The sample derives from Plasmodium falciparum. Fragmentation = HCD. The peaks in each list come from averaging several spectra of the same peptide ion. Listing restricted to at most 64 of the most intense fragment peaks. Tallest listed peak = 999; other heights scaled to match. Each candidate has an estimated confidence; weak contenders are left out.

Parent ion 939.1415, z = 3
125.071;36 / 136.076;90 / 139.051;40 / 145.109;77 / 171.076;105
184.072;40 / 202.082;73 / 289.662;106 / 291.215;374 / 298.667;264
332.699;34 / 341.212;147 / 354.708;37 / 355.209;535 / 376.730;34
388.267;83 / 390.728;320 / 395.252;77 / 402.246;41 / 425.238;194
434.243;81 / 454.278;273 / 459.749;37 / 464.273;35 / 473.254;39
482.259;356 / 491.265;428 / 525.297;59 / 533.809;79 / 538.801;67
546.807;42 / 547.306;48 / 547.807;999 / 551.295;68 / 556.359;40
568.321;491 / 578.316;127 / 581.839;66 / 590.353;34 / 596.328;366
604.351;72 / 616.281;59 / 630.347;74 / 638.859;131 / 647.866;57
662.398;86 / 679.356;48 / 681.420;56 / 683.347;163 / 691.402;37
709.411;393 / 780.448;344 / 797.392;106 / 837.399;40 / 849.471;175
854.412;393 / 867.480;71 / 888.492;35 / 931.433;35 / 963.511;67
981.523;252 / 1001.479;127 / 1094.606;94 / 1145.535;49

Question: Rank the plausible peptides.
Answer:
1. (itraq4)-LHSNLASNLLSTSTSGSFGNDNYK(itraq4), 99%

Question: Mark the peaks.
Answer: immonium Y at 136.076, intact tag at 145.109, internal-SN-H2O at 184.072, internal-SN at 202.082, b4-H2O^2 at 289.662, y1 at 291.215, b4^2 at 298.667, b5^2 at 355.209, b6^2 at 390.728, b2 at 395.252, b7-H2O^2 at 425.238, b7^2 at 434.243, y2 at 454.278, b3-H2O at 464.273, b8-H2O^2 at 482.259, b8^2 at 491.265, b9-H2O^2 at 538.801, b9^2 at 547.807, y3-NH3 at 551.295, y3 at 568.321, b4-H2O at 578.316, b4 at 596.328, b10^2 at 604.351, b11-H2O^2 at 638.859, b11^2 at 647.866, a5 at 681.420, y4 at 683.347, b5-H2O at 691.402, b5 at 709.411, b6 at 780.448, y5 at 797.392, b7-H2O at 849.471, y6 at 854.412, b7 at 867.480, b8-H2O at 963.511, b8 at 981.523, y7 at 1001.479, b9 at 1094.606, y9 at 1145.535